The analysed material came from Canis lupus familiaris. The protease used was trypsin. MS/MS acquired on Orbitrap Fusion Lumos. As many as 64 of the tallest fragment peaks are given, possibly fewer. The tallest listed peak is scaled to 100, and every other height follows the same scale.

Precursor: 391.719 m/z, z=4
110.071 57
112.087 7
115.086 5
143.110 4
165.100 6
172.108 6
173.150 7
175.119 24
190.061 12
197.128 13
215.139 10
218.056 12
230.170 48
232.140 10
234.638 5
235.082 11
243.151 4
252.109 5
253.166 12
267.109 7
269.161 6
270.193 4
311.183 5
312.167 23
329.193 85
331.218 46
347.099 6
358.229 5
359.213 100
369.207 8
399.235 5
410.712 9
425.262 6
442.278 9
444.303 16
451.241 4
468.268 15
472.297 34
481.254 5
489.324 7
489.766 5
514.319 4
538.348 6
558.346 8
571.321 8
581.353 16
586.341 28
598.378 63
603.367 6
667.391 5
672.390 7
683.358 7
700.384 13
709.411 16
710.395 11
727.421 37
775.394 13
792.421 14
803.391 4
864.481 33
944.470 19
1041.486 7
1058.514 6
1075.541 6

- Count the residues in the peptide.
  The peptide is 11 residues long.

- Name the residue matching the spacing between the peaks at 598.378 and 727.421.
  Observed difference: 129.043. Matching residue: glutamate (E). Residue mass: 129.043.

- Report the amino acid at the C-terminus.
  R = arginine.

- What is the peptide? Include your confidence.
  [+229.1629]-ELNNHEIRPGR - 0.99

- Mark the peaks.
  110.071 [immonium H], 112.087 [immonium R-NH3], 165.100 [y3++], 175.119 [y1], 230.170 [tag ion], 232.140 [y2], 234.638 [y4-NH3++], 243.151 [y4++], 252.109 [int. NH], 267.109 [int. HE], 270.193 [int. IR], 311.183 [y3-H2O], 312.167 [y3-NH3], 329.193 [y3], 331.218 [a1], 359.213 [b1], 399.235 [int. EIR], 410.712 [b5-NH3++], 444.303 [a2], 468.268 [y4-NH3], 472.297 [b2], 481.254 [y8-NH3++], 489.766 [y8++], 558.346 [a3], 581.353 [y5-NH3], 586.341 [b3], 598.378 [y5], 672.390 [a4], 683.358 [b4-NH3], 700.384 [b4], 709.411 [y6-H2O], 710.395 [y6-NH3], 727.421 [y6], 864.481 [y7], 1075.541 [y9-NH3]

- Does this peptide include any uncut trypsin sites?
  No, none.

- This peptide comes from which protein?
  RNA-binding protein 47 (RBM47, Q9XSR3), residues 132 to 142.

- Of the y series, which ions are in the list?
  y1, y2, y3, y4, y5, y6, y7 and y8.